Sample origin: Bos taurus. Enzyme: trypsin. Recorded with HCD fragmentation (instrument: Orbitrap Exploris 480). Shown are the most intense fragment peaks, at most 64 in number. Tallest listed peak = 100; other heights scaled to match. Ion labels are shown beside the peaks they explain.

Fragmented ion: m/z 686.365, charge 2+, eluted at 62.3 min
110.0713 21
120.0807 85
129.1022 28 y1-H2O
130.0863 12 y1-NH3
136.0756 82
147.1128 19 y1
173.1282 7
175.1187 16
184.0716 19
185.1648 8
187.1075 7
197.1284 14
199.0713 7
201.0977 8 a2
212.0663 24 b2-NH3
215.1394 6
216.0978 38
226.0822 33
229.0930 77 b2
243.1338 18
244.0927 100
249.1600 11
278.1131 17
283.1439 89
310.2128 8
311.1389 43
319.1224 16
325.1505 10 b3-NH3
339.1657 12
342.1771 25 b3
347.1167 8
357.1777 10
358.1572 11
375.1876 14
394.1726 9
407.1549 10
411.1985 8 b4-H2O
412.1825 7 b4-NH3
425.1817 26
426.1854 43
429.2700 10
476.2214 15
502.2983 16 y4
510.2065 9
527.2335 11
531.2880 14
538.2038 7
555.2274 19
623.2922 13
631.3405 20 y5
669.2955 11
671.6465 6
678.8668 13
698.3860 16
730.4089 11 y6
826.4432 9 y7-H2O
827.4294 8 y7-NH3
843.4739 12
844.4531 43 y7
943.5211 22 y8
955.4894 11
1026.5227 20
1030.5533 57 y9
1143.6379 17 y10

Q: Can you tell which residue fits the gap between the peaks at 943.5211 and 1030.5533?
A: The difference is 87.0322, which corresponds to serine (S), residue mass 87.0320.

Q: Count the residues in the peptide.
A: 12 residues in total.

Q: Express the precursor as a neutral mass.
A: Using (m/z − 1.00728) × 2, the mass is 1370.715 Da.

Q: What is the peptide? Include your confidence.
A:
1) NNLSVNVENQIK	almost certain, 99%